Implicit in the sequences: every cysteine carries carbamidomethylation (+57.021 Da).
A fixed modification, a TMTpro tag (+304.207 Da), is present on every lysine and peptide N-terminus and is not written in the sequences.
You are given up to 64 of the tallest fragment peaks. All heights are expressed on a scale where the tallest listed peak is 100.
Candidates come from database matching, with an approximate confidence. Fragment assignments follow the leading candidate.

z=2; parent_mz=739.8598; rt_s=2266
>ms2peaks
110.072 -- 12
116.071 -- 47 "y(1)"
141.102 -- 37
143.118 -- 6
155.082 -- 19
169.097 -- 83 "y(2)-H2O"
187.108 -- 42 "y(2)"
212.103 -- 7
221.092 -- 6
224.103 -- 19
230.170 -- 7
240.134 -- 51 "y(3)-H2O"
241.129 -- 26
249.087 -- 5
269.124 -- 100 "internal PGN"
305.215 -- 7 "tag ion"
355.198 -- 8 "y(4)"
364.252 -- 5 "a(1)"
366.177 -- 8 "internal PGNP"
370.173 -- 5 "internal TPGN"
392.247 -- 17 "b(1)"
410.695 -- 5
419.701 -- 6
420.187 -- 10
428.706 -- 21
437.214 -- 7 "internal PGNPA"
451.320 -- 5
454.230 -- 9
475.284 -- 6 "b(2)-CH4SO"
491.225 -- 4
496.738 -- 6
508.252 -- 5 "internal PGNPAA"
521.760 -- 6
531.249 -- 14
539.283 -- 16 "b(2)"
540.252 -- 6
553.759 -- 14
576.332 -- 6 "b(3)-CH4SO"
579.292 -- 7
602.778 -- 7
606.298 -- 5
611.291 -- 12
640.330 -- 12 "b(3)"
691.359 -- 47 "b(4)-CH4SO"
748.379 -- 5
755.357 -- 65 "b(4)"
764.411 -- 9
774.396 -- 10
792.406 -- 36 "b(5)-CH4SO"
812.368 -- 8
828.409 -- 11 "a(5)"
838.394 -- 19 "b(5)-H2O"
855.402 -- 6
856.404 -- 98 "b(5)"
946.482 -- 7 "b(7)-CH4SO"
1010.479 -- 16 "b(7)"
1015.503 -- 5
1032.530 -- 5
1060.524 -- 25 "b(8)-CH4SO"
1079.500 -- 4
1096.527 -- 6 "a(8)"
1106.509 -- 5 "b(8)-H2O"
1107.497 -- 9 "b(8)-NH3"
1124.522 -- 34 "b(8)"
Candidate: SM(+15.99)TDTPGNPAAP (0.99)
PTMs: oxidation on M2 | Molecular formula: C55[13C]7H100N14[15N]2O23S | Cleavages seen: 9 of 11 | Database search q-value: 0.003 | Taxon: Homo sapiens | Measured neutral mass: 1477.705 Da | Cleavage: one end was not made by the enzyme

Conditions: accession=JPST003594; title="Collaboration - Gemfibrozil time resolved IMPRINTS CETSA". Sample source (organism): Homo sapiens. The sample: strain: PC3; fraction: 18. Proteins were proteolysed with trypsin. These are HCD spectra acquired on Q Exactive.